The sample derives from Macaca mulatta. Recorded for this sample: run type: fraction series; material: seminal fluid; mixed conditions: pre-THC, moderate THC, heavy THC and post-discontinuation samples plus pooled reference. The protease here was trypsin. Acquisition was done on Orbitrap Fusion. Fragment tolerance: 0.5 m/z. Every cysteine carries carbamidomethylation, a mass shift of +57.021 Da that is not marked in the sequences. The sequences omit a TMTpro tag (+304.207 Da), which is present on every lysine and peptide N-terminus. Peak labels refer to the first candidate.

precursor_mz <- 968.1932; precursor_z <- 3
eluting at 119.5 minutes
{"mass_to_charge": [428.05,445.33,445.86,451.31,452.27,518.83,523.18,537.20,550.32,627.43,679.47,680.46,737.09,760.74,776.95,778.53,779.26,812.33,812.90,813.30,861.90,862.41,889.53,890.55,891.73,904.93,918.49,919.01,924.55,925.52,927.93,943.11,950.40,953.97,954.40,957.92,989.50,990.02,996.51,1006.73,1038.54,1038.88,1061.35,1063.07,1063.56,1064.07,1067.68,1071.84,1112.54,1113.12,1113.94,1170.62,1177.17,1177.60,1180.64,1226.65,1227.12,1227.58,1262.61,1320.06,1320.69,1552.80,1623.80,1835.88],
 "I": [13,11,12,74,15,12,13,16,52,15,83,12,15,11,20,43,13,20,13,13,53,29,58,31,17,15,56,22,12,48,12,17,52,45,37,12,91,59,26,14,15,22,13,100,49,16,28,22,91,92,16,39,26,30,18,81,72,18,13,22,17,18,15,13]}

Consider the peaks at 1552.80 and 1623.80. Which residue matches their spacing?
For a gap of 71.00, the match is alanine (A), with residue mass 71.04.

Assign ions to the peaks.
451.31: y1 | 550.32: y2 | 679.47: y3 | 778.53: y4 | 925.52: y5 | 996.51: y6 | 1067.68: y7 | 1180.64: y8 | 1170.62: b8 | 1552.80: b12 | 776.95: b12^2 | 1623.80: b13 | 812.33: b13^2 | 861.90: b14^2 | 1835.88: b15 | 918.49: b15^2 | 953.97: b16^2 | 989.50: b17^2 | 1063.07: b18^2 | 1112.54: b19^2 | 1177.17: b20^2 | 1226.65: b21^2 | 452.27: y1+i | 680.46: y3+i

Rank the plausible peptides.
  SYETAQDAPDGLAVLAAFVEVK, probability 0.99

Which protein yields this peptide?
Carbonic anhydrase (CA6, F7GGG0), residues 152 to 173 (other genes whose proteins hold it: 1).